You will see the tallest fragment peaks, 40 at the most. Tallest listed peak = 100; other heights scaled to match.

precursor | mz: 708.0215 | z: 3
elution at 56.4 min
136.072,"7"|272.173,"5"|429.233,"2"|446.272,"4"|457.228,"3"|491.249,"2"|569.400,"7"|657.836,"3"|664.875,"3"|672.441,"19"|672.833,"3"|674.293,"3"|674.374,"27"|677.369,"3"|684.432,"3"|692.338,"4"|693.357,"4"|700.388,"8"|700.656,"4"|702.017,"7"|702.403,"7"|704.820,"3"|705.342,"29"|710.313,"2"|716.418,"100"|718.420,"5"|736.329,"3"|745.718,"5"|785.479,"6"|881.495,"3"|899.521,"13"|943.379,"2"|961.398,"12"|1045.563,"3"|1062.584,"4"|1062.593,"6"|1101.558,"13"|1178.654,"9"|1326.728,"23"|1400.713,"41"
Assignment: MPETQSGTEVYNTDPLIVK
Estimated confidence: 0.90
Alternative assignments: none found
PTMs: none; Elemental formula: C92H148N22O33S; Precursor mass error: +6.0 ppm; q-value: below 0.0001; Protein: Predicted nucleic-acid-binding protein containing a Zn-ribbon (CPM_1361, A0A1N5VF43); Location: 9-27; Species: Cuniculiplasma divulgatum
Marked peaks:
569.40: y5
684.43: y6
785.48: y7
899.52: y8
1062.58: y9
674.29: b6
961.40: b9
1045.56: y9-NH3
943.38: b9-H2O
702.02: precursor-H2O^3+

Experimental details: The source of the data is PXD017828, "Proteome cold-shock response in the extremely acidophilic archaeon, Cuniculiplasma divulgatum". This sample is of Cuniculiplasma divulgatum origin. The study asks how the acidophilic archaeon Cuniculiplasma divulgatum responds to a short cold shock. Triplicate exponential cultures grown at 37 °C were split; one half was placed at 0 °C for 3 h while the other half stayed at 37 °C, and intracellular proteomes were compared by label-free quantification. Experimental condition: strain: S5 (JCM 30642T); material: cells; medium: modified DSMZ medium 88. enzyme=trypsin.